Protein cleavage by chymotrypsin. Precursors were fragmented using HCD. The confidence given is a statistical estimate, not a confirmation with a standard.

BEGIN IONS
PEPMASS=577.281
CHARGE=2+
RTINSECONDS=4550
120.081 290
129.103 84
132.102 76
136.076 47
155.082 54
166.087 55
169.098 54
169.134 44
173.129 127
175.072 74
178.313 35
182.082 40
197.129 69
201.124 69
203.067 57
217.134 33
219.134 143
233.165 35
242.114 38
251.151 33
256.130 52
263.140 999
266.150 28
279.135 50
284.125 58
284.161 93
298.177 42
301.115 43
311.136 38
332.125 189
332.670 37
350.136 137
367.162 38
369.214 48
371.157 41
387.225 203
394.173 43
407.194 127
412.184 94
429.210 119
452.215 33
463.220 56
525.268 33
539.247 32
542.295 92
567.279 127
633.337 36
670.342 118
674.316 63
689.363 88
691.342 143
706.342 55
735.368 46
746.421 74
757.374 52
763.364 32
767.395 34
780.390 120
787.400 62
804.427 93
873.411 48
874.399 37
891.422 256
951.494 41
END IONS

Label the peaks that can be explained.
166.087 y1+ +F; 263.140 y2+ +P; 691.342 y6+; 804.427 y7+ +L; 951.494 y8+ +F; 203.067 b2+ +DS; 350.136 b3+ +F; 463.220 b4+ +L; 706.342 b6+ +KD; 763.364 b7+ +G; 891.422 b8+ +Q; 674.316 y6-NH3+; 787.400 y7-NH3+; 332.125 b3-H2O+; 873.411 b8-H2O+; 874.399 b8-NH3+; 175.072 a2+; 735.368 a7+; 301.115 int(DGQ); 429.210 int(KDGQ); 120.081 imm. F

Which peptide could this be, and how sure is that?
DSFLKDGQPF
Assignment confidence: very high

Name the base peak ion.
That peak, m/z 263.140, is y2+: the last 2 residues (PF), charge 1+.

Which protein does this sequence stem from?
Beta-galactosidase (GLB1, P16278), residues 39 to 48.

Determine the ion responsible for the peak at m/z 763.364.
m/z 763.364 = b7+; the first 7 residues (DSFLKDG), charge 1+.

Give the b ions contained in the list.
b2, b3, b4, b6, b7 and b8.